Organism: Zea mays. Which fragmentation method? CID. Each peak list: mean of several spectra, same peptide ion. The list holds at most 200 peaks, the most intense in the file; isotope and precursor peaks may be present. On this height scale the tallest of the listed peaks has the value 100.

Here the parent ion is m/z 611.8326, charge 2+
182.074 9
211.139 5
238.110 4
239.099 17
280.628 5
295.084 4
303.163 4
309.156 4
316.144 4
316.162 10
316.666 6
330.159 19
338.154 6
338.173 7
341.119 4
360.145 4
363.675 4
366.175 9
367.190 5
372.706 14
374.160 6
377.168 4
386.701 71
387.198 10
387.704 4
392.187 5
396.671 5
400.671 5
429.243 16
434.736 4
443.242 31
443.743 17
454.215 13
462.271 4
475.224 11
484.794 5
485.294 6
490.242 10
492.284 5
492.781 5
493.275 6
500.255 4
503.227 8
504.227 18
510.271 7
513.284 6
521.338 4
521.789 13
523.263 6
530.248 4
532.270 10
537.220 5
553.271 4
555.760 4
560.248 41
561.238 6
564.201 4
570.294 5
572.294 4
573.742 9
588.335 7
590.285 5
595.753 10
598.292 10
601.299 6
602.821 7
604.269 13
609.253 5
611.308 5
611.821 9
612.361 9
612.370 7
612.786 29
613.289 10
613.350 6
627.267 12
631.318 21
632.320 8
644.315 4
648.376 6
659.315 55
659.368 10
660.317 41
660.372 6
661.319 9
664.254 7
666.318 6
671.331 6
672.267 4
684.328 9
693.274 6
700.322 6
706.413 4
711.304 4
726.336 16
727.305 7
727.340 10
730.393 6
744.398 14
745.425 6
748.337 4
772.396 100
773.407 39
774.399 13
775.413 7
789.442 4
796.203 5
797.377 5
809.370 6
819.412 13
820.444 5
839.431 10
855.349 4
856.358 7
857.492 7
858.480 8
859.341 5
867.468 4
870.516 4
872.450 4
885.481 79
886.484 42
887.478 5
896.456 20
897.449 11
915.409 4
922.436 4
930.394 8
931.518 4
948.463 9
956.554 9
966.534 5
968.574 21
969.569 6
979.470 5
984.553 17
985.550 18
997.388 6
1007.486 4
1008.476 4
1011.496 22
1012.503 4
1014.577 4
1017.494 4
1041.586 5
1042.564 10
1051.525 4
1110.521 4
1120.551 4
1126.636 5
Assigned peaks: 772.396: b7 | 885.481: b8 | 386.701: b7^2 | 659.315: b6 | 886.484: b8 13C | 560.248: b5 | 660.317: b6 13C | 773.407: b7 13C | 443.242: b8^2 | 631.318: a6 | 330.159: b6^2 | 985.550: b9 13C | 984.553: b9 | 239.099: y2 | 443.743: b8^2 13C | 429.243: y8^2 | 744.398: a7 | 774.399: b7 13C2 | 387.198: b7^2 13C | 661.319: b6 13C2 | 611.821: prec^2 | 956.554: a9 | 366.175: b3 | 182.074: y1 | 503.227: b4 | 632.320: a6 13C | 338.173: y3 | 602.821: prec-H2O^2 | 857.492: y8 | 775.413: b7 13C3 | 887.478: b8 13C2 | 280.628: b5^2 | 1041.586: b10 | 966.534: b9-H2O | 867.468: b8-H2O | 387.704: b7^2 13C2
What it could be:
* HLDHGVLLVGY - 0.99
Elemental formula: C57H87N15O15
Calculated mass: 1221.6506 Da
Backbone bonds with an ion: 8 of 10
From protein: Cysteine proteinase 1 (CCP1, Q10716)
Protein's organism: Zea mays